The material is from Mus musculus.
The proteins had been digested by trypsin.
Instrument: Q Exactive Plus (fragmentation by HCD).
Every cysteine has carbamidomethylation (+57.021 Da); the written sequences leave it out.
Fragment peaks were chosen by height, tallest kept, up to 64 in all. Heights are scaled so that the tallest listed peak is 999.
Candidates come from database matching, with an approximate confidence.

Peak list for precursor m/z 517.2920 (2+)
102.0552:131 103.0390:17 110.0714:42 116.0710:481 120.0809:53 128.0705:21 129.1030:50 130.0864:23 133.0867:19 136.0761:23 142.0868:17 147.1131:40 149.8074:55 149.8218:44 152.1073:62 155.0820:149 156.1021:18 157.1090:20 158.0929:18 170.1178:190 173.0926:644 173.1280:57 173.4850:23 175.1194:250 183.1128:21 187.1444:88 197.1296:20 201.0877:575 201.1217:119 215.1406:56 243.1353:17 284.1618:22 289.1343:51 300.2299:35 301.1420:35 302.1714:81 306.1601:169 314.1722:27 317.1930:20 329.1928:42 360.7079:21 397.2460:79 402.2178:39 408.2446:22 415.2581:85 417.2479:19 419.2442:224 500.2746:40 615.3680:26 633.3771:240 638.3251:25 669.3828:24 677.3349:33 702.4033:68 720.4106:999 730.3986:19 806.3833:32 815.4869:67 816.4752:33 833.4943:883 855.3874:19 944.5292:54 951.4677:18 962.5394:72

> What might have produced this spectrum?
AELSK[hydroxyisobutyryl]IMR, 0.90

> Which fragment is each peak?
immonium E 102.0552
y1-H2O 157.1090
y1-NH3 158.0929
a2 173.0926
y1 175.1194
b2 201.0877
internal EL-CO 215.1406
internal EL 243.1353
internal SK[hydroxyisobutyryl]-H2O 284.1618
y2-NH3 289.1343
internal SK[hydroxyisobutyryl] 302.1714
y2 306.1601
b3 314.1722
y4 2+ 317.1930
y5 2+ 360.7079
internal LSK[hydroxyisobutyryl]-H2O 397.2460
y3-NH3 402.2178
y6-H2O 2+ 408.2446
internal LSK[hydroxyisobutyryl] 415.2581
y6 2+ 417.2479
y3 419.2442
y4-H2O 615.3680
y4 633.3771
y5-H2O 702.4033
y5 720.4106
y6-H2O 815.4869
y6-NH3 816.4752
y6 833.4943
y7-H2O 944.5292
y7 962.5394

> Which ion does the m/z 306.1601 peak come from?
Peak at m/z 306.1601, assigned y2: the last 2 residues (MR), charge 1+.

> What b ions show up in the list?
b2 and b3.